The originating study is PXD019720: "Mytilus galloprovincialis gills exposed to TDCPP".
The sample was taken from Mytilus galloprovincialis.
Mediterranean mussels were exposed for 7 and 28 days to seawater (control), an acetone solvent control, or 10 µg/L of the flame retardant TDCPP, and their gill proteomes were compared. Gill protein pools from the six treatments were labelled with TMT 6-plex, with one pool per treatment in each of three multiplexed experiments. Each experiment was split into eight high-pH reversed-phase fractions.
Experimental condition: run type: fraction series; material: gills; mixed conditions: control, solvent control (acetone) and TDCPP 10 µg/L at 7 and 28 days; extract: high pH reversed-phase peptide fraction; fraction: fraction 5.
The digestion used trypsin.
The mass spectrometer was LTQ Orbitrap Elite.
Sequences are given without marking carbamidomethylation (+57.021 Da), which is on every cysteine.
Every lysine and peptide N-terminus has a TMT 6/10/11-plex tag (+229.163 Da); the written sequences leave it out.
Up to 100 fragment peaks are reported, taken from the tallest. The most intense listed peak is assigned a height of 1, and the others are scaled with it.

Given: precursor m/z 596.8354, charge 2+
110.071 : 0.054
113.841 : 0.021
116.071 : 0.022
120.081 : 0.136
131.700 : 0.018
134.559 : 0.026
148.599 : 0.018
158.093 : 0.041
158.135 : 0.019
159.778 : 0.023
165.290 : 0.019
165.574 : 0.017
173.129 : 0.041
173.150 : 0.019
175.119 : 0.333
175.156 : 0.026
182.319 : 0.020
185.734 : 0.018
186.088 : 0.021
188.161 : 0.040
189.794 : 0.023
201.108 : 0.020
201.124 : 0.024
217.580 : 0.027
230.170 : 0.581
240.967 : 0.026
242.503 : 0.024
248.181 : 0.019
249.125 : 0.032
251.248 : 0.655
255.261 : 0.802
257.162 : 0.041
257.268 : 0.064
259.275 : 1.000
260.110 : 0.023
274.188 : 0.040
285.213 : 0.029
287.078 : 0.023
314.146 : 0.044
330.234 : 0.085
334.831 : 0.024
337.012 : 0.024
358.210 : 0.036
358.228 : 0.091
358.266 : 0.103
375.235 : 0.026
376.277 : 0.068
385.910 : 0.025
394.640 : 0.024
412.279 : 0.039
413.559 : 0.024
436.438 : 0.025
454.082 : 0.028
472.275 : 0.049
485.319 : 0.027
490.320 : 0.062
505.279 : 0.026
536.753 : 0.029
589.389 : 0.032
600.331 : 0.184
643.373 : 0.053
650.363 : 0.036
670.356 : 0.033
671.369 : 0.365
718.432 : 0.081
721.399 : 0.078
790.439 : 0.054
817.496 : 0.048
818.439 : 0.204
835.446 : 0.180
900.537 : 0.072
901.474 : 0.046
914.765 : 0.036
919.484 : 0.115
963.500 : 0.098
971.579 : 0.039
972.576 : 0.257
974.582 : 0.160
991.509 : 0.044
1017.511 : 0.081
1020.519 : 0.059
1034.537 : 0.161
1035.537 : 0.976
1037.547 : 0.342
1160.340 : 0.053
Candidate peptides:
  QNAGAFTVR (99%)
Formula: C49[13C]4H86N15[15N]O15
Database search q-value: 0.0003
Protein match: prostaglandin-endoperoxide synthase (MGAL_10B072841, A0A8B6H908)
Position in protein: 414-422
Residues the ladder does not order: none
Labelled peaks:
| m/z | ion |
|---|---|
| 120.081 | imm(F) |
| 158.093 | y1-NH3 |
| 175.119 | y1 |
| 230.170 | intact tag |
| 257.162 | y2-NH3 |
| 274.188 | y2 |
| 314.146 | internal NAGA |
| 330.234 | a1 |
| 358.210 | y3-NH3 |
| 358.228 | b1 |
| 375.235 | y3 |
| 472.275 | b2 |
| 505.279 | y4-NH3 |
| 600.331 | b4 |
| 643.373 | a5 |
| 650.363 | y6 |
| 671.369 | b5 |
| 721.399 | y7 |
| 790.439 | a6 |
| 818.439 | b6 |
| 835.446 | y8 |
| 901.474 | b7-H2O |
| 919.484 | b7 |